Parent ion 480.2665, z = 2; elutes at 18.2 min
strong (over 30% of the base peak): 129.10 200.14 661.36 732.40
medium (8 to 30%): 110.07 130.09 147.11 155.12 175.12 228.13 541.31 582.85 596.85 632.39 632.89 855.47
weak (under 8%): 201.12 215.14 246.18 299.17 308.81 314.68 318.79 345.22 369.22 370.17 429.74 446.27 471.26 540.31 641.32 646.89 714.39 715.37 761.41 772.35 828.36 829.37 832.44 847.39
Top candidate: NIASQTVAR [98%]
Share of listed intensity explained: 53% | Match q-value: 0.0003 | Protein: E3 ubiquitin-protein ligase HERC2 (HERC2, O95714) | Position in protein: 1018-1026 | Measured neutral mass: 958.518 Da | Order not fixed by the main ion series: N1-I2, S4-Q5, V7-A8
Assignments:
mz,ion
175.12,y1
200.14,a2
201.12,int(TV)
228.13,b2
299.17,b3
345.22,y3
446.27,y4
471.26,prec-H2O++
661.36,y6
715.37,y7-NH3
732.40,y7

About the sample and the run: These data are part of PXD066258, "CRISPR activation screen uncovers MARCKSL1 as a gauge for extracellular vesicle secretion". The sample analysed here came from Homo sapiens. Enzyme: trypsin. The fragments were produced by HCD.